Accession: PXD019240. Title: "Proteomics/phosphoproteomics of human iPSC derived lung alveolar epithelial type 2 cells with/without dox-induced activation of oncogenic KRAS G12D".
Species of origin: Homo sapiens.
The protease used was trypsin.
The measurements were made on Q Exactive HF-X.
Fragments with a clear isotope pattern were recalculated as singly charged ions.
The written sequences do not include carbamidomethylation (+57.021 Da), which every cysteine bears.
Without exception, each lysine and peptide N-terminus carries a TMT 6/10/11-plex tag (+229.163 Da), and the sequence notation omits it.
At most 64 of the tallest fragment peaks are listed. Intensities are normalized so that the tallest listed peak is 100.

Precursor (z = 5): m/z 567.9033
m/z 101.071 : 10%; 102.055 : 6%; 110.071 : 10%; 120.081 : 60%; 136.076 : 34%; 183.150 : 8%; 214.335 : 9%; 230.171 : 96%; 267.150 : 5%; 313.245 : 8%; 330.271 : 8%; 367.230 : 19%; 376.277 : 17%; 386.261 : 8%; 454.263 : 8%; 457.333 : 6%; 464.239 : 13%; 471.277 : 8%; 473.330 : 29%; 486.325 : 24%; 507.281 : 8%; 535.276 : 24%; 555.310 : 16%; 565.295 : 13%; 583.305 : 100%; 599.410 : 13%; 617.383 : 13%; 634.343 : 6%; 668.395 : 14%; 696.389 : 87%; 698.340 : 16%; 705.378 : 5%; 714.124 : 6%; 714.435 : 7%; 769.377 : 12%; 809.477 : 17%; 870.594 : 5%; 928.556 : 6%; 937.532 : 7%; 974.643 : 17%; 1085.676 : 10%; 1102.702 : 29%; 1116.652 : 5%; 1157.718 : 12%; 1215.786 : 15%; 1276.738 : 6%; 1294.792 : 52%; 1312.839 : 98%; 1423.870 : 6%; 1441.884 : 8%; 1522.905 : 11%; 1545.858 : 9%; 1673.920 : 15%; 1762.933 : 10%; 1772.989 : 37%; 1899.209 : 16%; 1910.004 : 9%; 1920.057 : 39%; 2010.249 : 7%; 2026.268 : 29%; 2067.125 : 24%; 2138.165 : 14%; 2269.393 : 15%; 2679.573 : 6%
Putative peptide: M(+15.99)SAYAFFVQTCREEHKK
ID confidence: 90%
Alternative assignments: MSSYAFFVQTCREEHKK (10%)
Theoretical neutral mass: 2834.4816 Da
Share of listed intensity explained: 37%
Protein match: High mobility group protein B3 (HMGB3, O15347)
Organism: Homo sapiens
Precursor neutral mass: 2834.480 Da
Residues whose order the peaks leave open: M1-S2, T10-E14, H15-K16
Identified fragments (first sequence):
m/z 101.071 : 10% imm. Q; 102.055 : 6% imm. E; 110.071 : 10% imm. H; 120.081 : 60% imm. F; 136.076 : 34% imm. Y; 183.150 : 8% n/a; 214.335 : 9% n/a; 230.171 : 96% intact tag; 267.150 : 5% n/a; 313.245 : 8% n/a; 330.271 : 8% n/a; 367.230 : 19% n/a; 376.277 : 17% y1; 386.261 : 8% n/a; 454.263 : 8% n/a; 457.333 : 6% n/a; 464.239 : 13% b2; 471.277 : 8% b3-CH4SO; 473.330 : 29% n/a; 486.325 : 24% n/a; 507.281 : 8% a3; 535.276 : 24% b3; 555.310 : 16% n/a; 565.295 : 13% n/a; 583.305 : 100% n/a; 599.410 : 13% n/a; 617.383 : 13% n/a; 634.343 : 6% b4-CH4SO; 668.395 : 14% n/a; 696.389 : 87% n/a; 698.340 : 16% b4; 705.378 : 5% b5-CH4SO; 714.124 : 6% n/a; 714.435 : 7% n/a; 769.377 : 12% b5; 809.477 : 17% n/a; 870.594 : 5% y3; 928.556 : 6% n/a; 937.532 : 7% n/a; 974.643 : 17% n/a; 1085.676 : 10% n/a; 1102.702 : 29% n/a; 1116.652 : 5% n/a; 1157.718 : 12% n/a; 1215.786 : 15% n/a; 1276.738 : 6% n/a; 1294.792 : 52% n/a; 1312.839 : 98% n/a; 1423.870 : 6% n/a; 1441.884 : 8% n/a; 1522.905 : 11% n/a; 1545.858 : 9% y8; 1673.920 : 15% y9; 1762.933 : 10% n/a; 1772.989 : 37% y10; 1899.209 : 16% n/a; 1910.004 : 9% n/a; 1920.057 : 39% y11; 2010.249 : 7% n/a; 2026.268 : 29% n/a; 2067.125 : 24% y12; 2138.165 : 14% y13; 2269.393 : 15% n/a; 2679.573 : 6% n/a